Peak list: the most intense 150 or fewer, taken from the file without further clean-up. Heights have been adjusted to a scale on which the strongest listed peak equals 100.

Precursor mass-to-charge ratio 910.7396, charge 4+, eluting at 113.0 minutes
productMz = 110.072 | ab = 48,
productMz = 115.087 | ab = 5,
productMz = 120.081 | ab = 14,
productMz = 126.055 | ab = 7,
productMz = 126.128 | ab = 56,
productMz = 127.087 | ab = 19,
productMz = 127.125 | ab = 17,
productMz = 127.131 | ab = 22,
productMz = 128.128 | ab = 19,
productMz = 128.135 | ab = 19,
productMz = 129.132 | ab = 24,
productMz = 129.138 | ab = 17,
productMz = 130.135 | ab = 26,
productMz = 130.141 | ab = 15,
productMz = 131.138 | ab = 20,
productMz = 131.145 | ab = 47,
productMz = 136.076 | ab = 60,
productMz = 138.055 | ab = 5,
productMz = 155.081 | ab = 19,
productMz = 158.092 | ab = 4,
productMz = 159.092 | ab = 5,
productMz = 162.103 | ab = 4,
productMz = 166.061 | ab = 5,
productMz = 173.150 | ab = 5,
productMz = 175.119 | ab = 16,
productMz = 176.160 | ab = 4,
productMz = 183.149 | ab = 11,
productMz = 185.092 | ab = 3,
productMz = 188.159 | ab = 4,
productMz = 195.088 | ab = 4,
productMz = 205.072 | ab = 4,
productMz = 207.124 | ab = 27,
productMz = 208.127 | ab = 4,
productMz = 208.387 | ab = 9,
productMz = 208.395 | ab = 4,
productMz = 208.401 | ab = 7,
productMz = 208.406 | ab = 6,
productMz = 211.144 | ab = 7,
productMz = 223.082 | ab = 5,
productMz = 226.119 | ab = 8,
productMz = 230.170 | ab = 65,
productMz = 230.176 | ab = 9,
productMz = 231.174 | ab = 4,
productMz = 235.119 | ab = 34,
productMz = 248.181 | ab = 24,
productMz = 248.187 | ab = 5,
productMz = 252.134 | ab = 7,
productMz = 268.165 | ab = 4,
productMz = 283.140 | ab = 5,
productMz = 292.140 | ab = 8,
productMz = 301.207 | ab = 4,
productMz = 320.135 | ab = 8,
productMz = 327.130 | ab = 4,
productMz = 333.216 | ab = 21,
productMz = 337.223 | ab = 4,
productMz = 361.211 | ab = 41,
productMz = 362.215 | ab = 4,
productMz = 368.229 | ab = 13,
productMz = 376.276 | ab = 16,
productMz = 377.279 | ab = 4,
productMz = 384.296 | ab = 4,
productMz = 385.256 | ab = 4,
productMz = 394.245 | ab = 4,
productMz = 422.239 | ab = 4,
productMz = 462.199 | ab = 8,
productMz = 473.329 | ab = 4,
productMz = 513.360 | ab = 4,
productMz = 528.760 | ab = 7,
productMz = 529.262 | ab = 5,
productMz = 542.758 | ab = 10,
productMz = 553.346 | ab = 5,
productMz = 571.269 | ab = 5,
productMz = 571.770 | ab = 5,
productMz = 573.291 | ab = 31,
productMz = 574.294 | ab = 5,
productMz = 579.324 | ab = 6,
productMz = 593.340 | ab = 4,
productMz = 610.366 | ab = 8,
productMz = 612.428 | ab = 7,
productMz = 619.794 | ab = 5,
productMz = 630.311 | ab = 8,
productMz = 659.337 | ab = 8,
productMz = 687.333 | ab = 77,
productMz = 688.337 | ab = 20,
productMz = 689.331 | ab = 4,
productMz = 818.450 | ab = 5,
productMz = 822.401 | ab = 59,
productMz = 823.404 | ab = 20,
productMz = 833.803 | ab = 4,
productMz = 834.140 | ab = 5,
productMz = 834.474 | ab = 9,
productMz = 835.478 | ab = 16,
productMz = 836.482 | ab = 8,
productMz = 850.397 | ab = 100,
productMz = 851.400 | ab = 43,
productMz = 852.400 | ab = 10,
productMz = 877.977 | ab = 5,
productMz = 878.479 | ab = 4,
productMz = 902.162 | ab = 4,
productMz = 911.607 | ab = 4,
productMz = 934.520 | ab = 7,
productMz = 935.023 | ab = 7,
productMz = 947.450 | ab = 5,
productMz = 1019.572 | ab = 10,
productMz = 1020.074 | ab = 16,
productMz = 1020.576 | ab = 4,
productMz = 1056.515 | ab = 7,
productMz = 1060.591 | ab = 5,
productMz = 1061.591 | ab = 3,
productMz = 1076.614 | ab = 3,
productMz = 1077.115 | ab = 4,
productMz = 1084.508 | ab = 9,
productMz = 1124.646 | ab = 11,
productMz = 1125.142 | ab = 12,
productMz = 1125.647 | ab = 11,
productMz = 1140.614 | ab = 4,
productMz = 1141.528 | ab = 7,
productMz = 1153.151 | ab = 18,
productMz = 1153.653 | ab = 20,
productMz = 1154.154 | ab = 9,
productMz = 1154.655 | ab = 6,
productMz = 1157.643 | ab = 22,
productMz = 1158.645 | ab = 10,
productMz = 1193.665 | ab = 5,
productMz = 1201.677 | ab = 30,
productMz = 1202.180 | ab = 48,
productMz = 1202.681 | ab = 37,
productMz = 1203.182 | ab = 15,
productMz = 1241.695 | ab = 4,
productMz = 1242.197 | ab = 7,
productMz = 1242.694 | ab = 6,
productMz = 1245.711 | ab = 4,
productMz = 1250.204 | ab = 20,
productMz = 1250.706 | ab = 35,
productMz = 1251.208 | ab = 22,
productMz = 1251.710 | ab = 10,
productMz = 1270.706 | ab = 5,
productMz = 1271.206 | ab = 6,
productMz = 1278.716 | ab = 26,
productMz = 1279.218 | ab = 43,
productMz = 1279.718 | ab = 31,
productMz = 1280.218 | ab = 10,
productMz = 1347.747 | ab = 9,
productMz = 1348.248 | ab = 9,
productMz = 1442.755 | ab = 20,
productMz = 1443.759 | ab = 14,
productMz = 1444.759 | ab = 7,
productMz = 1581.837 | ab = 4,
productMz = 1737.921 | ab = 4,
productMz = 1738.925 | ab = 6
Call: [+229.1629]-MPDGGYPHGPPGPLGLLGVRPGMPPQPQGPAPLR
Confidence in the match: 0.99
Modifications: a TMT 6/10/11-plex tag on the N-terminus | Molecular formula: C162[13C]4H260N45[15N]O42S2 | Calculated monoisotopic mass: 3638.9169 Da | Mass error: +3.4 ppm | Share of listed intensity explained: 87% | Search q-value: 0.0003 | Protein: Zinc finger RNA-binding protein (ZFR, Q96KR1) | Species: Homo sapiens | Neutral mass: 3638.929 Da
Fragment annotation: imm H = 110.072; reporter = 126.128; int(GP-CO) = 127.087; reporter = 127.125; reporter = 127.131; reporter = 128.128; reporter = 128.135; reporter = 129.132; reporter = 129.138; reporter = 130.135; reporter = 130.141; reporter = 131.138; reporter = 131.145; imm Y = 136.076; int(GP) = 155.081; y1-NH3 = 158.092; y1 = 175.119; int(PL-CO) = 183.149; int(HG) = 195.088; int(PH-CO) = 207.124; int(PH-CO) M+1 = 208.127; int(PL) = 211.144; int(PQ) = 226.119; tag ion = 230.170; tag ion M+1 = 231.174; int(PH) = 235.119; int(GPP) = 252.134; int(GPL) = 268.165; int(PQG) = 283.140; int(PHG) = 292.140; int(PDGG) = 327.130; a1 = 333.216; b1 = 361.211; b1 M+1 = 362.215; y3-NH3 = 368.229; y3 = 385.256; int(PGPLG) = 422.239; b8++ = 542.758; y5 = 553.346; b9++ = 571.269; b9++ M+1 = 571.770; b3 = 573.291; b3 M+1 = 574.294; y11++ = 579.324; y6-NH3 = 593.340; y6 = 610.366; b10++ = 619.794; b4 = 630.311; a5 = 659.337; b5 = 687.333; b5 M+1 = 688.337; y8-NH3 = 818.450; a6 = 822.401; a6 M+1 = 823.404; y25+++ = 833.803; y25+++ M+1 = 834.140; y25+++ M+2 = 834.474; y8 = 835.478; y8 M+1 = 836.482; b6 = 850.397; b6 M+1 = 851.400; b6 M+2 = 852.400; y17++ = 877.977; y17++ M+1 = 878.479; y18++ = 934.520; y18++ M+1 = 935.023; b7 = 947.450; y20++ = 1019.572; y20++ M+1 = 1020.074; y20++ M+2 = 1020.576; a8 = 1056.515; y10 = 1060.591; y10 M+1 = 1061.591; b8 = 1084.508; y22++ = 1124.646; y22++ M+1 = 1125.142; y22++ M+2 = 1125.647; y11-NH3 = 1140.614; b9 = 1141.528; y23++ = 1153.151; y23++ M+1 = 1153.653; y23++ M+2 = 1154.154; y23++ M+3 = 1154.655; y11 = 1157.643; y11 M+1 = 1158.645; y24++ = 1201.677; y24++ M+1 = 1202.180; y24++ M+2 = 1202.681; y24++ M+3 = 1203.182; y25-NH3++ = 1241.695; y25-NH3++ M+1 = 1242.197; y25-NH3++ M+2 = 1242.694; y25++ = 1250.204; y25++ M+1 = 1250.706; y25++ M+2 = 1251.208; y25++ M+3 = 1251.710; y26++ = 1278.716; y26++ M+1 = 1279.218; y26++ M+2 = 1279.718; y26++ M+3 = 1280.218; y14 = 1442.755; y14 M+1 = 1443.759; y14 M+2 = 1444.759; y15-NH3 = 1581.837; y17-NH3 = 1737.921; y17-NH3 M+1 = 1738.925

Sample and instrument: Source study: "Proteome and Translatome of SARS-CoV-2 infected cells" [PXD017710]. Material from Homo sapiens was analysed. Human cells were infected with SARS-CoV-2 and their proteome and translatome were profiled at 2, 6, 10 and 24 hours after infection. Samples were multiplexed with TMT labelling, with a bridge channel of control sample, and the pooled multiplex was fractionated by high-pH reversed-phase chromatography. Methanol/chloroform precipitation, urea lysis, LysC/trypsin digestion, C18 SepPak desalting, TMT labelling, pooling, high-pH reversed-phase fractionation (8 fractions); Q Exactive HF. Sample details: run type: fraction series; material: cells; fraction: 8. For digestion, trypsin was used. Spectra were acquired by HCD fragmentation; the instrument was Q Exactive HF.